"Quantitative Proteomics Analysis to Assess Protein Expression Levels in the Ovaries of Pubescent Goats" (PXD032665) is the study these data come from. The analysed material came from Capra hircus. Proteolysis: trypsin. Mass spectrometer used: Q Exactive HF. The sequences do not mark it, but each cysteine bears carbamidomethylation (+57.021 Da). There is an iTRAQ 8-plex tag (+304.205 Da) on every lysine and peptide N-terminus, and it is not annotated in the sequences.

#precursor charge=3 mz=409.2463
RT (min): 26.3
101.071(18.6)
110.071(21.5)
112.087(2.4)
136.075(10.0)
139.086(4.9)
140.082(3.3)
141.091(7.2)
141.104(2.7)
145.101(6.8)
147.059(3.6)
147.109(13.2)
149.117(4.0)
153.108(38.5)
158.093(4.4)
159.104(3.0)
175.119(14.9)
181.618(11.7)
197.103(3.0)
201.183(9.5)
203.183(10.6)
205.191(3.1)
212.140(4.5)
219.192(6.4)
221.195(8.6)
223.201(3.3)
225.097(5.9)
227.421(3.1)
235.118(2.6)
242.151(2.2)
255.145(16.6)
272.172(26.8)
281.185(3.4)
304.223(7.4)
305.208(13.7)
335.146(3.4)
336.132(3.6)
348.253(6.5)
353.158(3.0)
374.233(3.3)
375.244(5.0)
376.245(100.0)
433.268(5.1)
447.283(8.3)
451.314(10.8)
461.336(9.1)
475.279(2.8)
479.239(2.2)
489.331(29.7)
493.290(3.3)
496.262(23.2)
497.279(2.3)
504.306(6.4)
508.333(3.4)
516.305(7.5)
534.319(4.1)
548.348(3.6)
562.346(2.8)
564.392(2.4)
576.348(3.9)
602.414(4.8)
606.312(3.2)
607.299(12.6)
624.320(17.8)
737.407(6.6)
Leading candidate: ALLQSHPR
Posterior probability: 99%
Elemental formula: C47[13C]7H92N17[15N]O14; Calculated monoisotopic mass: 1224.7246 Da; Bonds covered: 6 of 7; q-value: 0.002; Source protein: Carnitine O-acetyltransferase (CRAT, A0A8C2SH70); Protein positions: 665-672; Taxon: Capra hircus; Neutral mass: 1224.717 Da; Residues whose order the peaks leave open: S5-H6
Peak labels: {"101.071": "imm Q", "110.071": "imm H", "112.087": "imm R-NH3", "158.093": "y1-NH3", "175.119": "y1", "197.103": "int. SH-CO", "225.097": "int. SH", "235.118": "int. HP", "242.151": "int. LQ", "255.145": "y2-NH3", "272.172": "y2", "335.146": "int. QSH-H2O", "348.253": "a1", "353.158": "int. QSH", "376.245": "b1", "461.336": "a2", "479.239": "y4-NH3", "489.331": "b2", "496.262": "y4", "602.414": "b3", "606.312": "y5-H2O", "607.299": "y5-NH3", "624.320": "y5", "737.407": "y6"}